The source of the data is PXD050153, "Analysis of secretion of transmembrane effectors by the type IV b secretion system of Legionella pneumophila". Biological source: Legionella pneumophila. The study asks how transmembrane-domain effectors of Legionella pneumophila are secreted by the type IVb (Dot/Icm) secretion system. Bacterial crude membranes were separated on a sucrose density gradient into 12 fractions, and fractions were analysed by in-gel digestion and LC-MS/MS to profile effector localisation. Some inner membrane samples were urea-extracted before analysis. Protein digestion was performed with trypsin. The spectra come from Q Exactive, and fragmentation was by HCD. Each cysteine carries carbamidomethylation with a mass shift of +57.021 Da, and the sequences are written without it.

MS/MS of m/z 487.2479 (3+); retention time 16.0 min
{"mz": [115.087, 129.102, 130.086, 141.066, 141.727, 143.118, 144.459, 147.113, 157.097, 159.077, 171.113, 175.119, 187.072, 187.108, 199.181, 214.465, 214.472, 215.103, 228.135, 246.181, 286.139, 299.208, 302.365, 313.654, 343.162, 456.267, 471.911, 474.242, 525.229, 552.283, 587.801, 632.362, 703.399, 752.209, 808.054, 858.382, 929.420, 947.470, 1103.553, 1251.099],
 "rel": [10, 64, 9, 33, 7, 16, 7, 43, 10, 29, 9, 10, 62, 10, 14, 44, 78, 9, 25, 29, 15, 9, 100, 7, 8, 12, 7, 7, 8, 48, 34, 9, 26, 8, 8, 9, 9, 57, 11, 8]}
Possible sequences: {"ADVAGVDEAKEEVK": "secure, 99%"}
Formula: C61H102N16O25 | Monoisotopic mass: 1458.7202 Da | Backbone bonds with an ion: 8 of 13 | Source protein: ATP-dependent zinc metalloprotease FtsH (ftsH, A0AAN5T7W4) | Position in protein: 156-169 | Species: Legionella pneumophila | Observed mass: 1458.722 Da
Fragment assignments:
| m/z | ion |
|---|---|
| 147.113 | y1 |
| 246.181 | y2 |
| 632.362 | y5 |
| 703.399 | y6 |
| 947.470 | y8 |
| 474.242 | y8++ |
| 1103.553 | y10 |
| 552.283 | y10++ |
| 587.801 | y11++ |
| 187.072 | b2 |
| 286.139 | b3 |
| 129.102 | y1-H2O |
| 130.086 | y1-NH3 |
| 159.077 | a2 |
| 143.118 | int(VA-CO) |
| 157.097 | int(GV) |
| 171.113 | int(VA) |
| 187.108 | int(DV-CO) |
| 215.103 | int(DV) |
| 228.135 | int(VAG) |
| 343.162 | int(DVAG) |